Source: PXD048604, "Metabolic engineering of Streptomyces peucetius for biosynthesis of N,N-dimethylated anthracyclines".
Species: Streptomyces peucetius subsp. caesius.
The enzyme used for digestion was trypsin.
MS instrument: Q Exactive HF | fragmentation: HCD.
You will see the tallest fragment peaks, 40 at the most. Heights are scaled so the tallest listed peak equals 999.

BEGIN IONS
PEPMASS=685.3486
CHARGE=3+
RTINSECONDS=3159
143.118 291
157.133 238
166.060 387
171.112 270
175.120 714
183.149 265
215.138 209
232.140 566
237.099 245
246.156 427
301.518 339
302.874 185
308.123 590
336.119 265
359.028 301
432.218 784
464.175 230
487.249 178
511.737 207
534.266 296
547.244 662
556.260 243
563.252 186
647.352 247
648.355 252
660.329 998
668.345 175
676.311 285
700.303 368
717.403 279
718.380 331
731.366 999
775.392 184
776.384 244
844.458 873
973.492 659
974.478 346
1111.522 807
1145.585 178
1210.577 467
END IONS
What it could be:
* (cam)-DYQVHPGSVAVLALDAEGR - 0.65
* D(cam)YQVHPGSVAVLALDAEGR - 0.05
Neutral mass: 2053.024 Da
Ion assignments for the leading candidate:
- y1, 175.120
- y2, 232.140
- y4, 432.218
- y5, 547.244
- y6, 660.329
- y7, 731.366
- y8, 844.458
- b2, 336.119
- b3, 464.175
- b4, 563.252
- b5, 700.303
- b10, 1111.522
- b10++, 556.260
- b11, 1210.577
- b9-H2O++, 511.737
- a2, 308.123
- internal VA-CO, 143.118
- internal VA, 171.112